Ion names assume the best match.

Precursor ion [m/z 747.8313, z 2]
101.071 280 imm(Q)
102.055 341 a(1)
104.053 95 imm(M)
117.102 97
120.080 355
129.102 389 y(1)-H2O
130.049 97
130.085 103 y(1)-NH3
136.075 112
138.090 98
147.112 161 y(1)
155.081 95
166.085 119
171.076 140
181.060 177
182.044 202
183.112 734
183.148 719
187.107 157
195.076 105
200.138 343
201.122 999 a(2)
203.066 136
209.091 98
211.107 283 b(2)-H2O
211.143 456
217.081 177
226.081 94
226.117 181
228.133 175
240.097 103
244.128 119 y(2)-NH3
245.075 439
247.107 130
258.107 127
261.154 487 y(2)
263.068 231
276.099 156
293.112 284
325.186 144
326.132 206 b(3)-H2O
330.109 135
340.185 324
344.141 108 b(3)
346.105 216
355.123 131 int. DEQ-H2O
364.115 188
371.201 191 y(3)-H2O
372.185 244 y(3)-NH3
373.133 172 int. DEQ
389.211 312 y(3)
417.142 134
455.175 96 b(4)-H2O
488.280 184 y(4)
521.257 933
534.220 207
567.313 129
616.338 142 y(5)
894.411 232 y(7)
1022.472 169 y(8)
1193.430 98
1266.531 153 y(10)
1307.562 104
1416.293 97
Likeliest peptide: EVDEQM[Oxidation]MQVQNK
Probability: 60%
Other candidates: EVDEQMM[Oxidation]QVQNK (40%)
The site of the modification is ambiguous.

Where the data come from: The sample is from Brugia malayi. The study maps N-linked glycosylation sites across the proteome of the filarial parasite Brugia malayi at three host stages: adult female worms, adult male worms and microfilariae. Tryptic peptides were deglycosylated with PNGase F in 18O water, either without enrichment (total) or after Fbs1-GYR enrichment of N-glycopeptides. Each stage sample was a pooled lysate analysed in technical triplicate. Sample details: material: whole worms; time: adult male; treatment: PNGase F deglycosylation in 18O water; extract: total tryptic peptides (no enrichment). Protein cleavage by trypsin. The spectra were recorded on Q Exactive.